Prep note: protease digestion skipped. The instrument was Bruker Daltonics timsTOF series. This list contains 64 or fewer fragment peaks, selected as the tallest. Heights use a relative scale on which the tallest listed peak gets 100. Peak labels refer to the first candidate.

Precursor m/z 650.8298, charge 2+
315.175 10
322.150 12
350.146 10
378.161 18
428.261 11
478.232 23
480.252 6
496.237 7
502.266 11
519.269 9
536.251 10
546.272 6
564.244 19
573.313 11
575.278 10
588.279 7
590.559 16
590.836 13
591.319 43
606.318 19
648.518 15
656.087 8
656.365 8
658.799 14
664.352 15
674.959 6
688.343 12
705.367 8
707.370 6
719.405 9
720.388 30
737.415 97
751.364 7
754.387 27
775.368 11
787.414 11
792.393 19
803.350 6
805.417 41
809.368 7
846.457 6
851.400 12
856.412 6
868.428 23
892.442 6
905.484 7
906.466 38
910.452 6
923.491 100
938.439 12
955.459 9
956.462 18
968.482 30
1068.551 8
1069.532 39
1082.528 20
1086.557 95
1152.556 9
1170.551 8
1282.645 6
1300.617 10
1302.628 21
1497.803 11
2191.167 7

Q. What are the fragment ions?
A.
* 496.237 = y4
* 737.415 = y6
* 923.491 = y7
* 1086.557 = y8
* 378.161 = b3
* 564.244 = b4
* 805.417 = b6
* 968.482 = b7
* 1082.528 = b8
* 478.232 = y4-H2O
* 591.319 = y5-H2O
* 719.405 = y6-H2O
* 720.388 = y6-NH3
* 905.484 = y7-H2O
* 906.466 = y7-NH3
* 1068.551 = y8-H2O
* 1069.532 = y8-NH3
* 787.414 = b6-H2O
* 536.251 = a4
* 315.175 = int. WK
* 322.150 = int. YW-CO
* 350.146 = int. YW
* 428.261 = int. WKI

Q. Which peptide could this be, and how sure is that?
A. DVYWKIYNSI
Match probability: 0.99
Close rivals: none